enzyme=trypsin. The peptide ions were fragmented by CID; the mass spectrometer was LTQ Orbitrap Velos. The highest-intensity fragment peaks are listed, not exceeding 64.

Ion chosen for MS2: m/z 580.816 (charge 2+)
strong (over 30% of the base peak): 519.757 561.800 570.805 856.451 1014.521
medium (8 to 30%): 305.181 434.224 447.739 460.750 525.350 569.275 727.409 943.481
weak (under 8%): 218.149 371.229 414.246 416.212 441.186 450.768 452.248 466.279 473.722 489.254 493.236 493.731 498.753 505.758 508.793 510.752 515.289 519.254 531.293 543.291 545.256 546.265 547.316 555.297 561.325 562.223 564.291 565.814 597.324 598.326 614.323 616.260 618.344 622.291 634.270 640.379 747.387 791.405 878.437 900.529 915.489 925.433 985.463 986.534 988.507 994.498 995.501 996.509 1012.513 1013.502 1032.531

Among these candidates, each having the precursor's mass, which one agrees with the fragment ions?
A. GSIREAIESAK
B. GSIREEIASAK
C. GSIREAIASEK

A

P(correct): 0.99
Ion assignments:
218.149  y2
305.181  y3
414.246  b4
416.212  y4-H2O
434.224  y4
452.248  y8²⁺
498.753  b10-H2O²⁺
508.793  y9²⁺
515.289  a5
543.291  b5
614.323  b6
618.344  y6
727.409  b7
747.387  y7
856.451  b8
915.489  a9
943.481  b9
996.509  b10-H2O
1014.521  b10